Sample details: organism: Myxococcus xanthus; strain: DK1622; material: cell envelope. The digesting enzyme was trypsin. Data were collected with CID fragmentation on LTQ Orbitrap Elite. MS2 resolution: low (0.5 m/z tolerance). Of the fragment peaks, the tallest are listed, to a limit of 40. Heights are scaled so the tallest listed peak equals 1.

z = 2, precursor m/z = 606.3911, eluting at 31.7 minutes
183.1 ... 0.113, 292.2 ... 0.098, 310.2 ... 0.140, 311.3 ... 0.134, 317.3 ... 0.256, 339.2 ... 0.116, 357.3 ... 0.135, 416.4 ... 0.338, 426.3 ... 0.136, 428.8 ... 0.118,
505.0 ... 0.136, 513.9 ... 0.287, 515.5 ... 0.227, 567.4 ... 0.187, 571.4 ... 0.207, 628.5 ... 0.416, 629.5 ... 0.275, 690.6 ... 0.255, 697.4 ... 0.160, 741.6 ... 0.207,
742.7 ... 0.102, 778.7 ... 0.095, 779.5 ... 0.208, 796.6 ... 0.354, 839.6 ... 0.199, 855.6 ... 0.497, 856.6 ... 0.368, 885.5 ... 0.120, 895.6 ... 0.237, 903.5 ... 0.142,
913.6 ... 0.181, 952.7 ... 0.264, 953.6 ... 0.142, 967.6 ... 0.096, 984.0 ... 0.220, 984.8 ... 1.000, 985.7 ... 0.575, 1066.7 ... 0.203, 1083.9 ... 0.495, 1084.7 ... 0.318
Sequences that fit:
1. KVENLLVVGIK [0.99]
Elemental formula: C56H102N14O15
Calculated mass: 1210.7649 Da
Mass error: +2.3 ppm
Cleavages seen: 9 of 10
Protein: Protein transporter, outer bacterial membrane secretin (Secretin) family (MXAN_3106, Q1D7R4)
Protein positions: 215-225
Stretches of unproven order: I10-K11
Assignments: y3 = 317.3; b3-18 = 339.2; b3 = 357.3; y4 = 416.4; y5 = 515.5; b5-17 = 567.4; y6 = 628.5; b6 = 697.4; y7 = 741.6; y7 iso1 = 742.7; b7-18 = 778.7; b7-17 = 779.5; b7 = 796.6; y8 = 855.6; b8 = 895.6; b9 = 952.7; b9 iso1 = 953.6; y9-17 = 967.6; y9 = 984.8; y9 iso1 = 985.7; y10-17 = 1066.7; y10 = 1083.9; y10 iso1 = 1084.7